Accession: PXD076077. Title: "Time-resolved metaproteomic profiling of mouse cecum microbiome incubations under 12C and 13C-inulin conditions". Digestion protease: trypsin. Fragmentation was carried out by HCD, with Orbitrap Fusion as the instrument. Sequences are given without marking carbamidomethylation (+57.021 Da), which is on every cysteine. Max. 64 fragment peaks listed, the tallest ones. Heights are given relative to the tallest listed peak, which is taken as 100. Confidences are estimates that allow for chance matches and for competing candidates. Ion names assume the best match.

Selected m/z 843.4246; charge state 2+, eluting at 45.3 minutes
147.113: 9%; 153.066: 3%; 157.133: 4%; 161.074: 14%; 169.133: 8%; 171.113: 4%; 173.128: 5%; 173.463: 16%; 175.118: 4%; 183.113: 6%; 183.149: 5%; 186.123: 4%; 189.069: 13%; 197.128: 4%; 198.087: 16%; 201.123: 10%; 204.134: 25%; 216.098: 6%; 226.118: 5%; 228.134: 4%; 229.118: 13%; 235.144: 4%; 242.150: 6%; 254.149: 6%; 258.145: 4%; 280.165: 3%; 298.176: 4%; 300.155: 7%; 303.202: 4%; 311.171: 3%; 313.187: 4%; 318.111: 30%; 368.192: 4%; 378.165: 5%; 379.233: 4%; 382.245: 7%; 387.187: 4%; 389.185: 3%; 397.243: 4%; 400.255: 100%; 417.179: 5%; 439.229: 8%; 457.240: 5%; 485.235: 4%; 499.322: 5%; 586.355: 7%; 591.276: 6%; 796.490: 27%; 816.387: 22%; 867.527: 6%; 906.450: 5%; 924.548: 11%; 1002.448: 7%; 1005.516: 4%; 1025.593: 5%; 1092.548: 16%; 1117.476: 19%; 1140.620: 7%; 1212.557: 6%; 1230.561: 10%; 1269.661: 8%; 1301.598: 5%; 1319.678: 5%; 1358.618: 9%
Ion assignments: y1 147.113 | a2 161.074 | VP-CO internal 169.133 | IS-CO internal 173.128 | IS-H2O internal 183.113 | y2-H2O 186.123 | b2 189.069 | VP internal 197.128 | IS internal 201.123 | y2 204.134 | GAP internal 226.118 | EV internal 229.118 | PVG internal 254.149 | PIS-H2O internal 280.165 | PIS internal 298.176 | y3 303.202 | b3 318.111 | y4-H2O 382.245 | a4 389.185 | PISV internal 397.243 | y4 400.255 | b4 417.179 | y5 499.322 | y6 586.355 | y8 796.490 | y9 867.527 | y10 924.548 | y11 1025.593 | y12 1140.620 | y13 1269.661
Interpretation: GMEVEDTGAPISVPVGK (prob. 99%)
PTMs: none
Elemental formula: C72H120N18O26S
Theoretical neutral mass: 1684.8342 Da
Share of listed intensity explained: 60%
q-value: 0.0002